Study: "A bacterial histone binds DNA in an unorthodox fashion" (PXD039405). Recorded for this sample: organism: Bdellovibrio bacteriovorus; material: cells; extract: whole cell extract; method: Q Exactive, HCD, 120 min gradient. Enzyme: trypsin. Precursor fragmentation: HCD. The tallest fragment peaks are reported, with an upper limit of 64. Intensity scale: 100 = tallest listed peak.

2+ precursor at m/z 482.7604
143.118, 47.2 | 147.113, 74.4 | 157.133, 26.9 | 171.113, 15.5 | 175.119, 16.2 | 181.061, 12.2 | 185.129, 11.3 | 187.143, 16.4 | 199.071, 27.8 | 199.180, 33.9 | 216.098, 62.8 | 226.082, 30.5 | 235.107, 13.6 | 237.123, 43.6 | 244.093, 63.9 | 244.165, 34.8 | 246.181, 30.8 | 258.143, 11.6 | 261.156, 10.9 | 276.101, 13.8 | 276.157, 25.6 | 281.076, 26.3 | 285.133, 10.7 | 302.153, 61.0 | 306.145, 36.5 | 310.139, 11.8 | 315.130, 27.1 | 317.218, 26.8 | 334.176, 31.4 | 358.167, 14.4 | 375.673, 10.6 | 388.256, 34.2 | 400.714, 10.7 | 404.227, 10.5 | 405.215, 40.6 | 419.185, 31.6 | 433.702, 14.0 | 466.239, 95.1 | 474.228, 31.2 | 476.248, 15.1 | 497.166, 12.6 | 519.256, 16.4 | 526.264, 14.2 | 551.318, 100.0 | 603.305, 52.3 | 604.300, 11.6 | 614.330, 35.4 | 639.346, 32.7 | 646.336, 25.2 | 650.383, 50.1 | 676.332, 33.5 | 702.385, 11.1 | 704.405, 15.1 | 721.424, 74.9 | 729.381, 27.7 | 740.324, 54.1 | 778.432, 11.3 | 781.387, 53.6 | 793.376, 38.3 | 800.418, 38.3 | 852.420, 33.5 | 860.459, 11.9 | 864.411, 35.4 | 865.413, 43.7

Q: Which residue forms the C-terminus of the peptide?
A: The residue is lysine (K).

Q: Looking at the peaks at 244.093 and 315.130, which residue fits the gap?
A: Here the gap is 71.037, a match for alanine (A) with its residue mass of 71.037.

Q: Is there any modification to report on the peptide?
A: No modifications to list.

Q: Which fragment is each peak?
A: 147.113 y1, 246.181 y2, 317.218 y3, 388.256 y4, 551.318 y5, 650.383 y6, 721.424 y7, 244.093 b2, 315.130 b3, 226.082 b2-H2O, 216.098 a2, 306.145 int(YAA), 334.176 int(AVY), 405.215 int(AVYA)

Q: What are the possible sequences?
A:
1) NEAVYAAVK, very high, 99%

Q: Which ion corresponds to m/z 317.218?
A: The ion y3 accounts for m/z 317.218: the last 3 residues (AVK), charge 1+.

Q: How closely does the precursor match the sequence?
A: The computed m/z is 482.7585; the error is therefore +3.8 ppm.

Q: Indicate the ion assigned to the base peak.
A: m/z 551.318 is y5: the last 5 residues (YAAVK), charge 1+.

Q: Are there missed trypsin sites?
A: No missed sites.